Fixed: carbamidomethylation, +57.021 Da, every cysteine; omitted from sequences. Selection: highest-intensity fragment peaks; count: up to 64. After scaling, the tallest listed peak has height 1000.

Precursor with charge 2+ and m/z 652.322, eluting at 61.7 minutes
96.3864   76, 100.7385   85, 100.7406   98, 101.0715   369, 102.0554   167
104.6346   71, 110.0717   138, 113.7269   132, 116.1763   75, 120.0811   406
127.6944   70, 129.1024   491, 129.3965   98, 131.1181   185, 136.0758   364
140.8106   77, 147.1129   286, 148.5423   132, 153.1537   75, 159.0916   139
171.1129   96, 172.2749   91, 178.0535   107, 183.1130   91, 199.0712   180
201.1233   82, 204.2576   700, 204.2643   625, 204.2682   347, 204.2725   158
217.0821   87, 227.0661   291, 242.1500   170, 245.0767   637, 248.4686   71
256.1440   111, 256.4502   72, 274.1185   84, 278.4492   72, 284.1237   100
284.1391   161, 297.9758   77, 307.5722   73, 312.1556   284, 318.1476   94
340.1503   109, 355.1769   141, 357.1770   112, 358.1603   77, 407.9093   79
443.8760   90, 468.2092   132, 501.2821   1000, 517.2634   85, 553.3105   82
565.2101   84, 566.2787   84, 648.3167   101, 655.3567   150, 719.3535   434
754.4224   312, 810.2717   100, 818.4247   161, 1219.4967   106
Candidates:
  EDLQVAM[Oxidation]PWAK	99%
Modified residues: oxidation on M7
Formula: C58H90N14O18S
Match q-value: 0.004
Precursor neutral mass: 1302.629 Da
Peak labels:
501.2821: y4
245.0767: b2
129.1024: y1-H2O
719.3535: y6
101.0715: immonium Q
754.4224: y7-CH4SO
227.0661: b2-H2O
147.1129: y1
102.0554: a1
818.4247: y7
655.3567: y6-CH4SO
355.1769: int(PWA)
159.0916: immonium W
468.2092: b4-H2O
357.1770: int(DLQ)
340.1503: b3-H2O
648.3167: y5
318.1476: int(VAM[Oxidation])
217.0821: a2
201.1233: y2-NH3
358.1603: b3

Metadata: Digestion protease: trypsin. Note that the instrument was Q Exactive.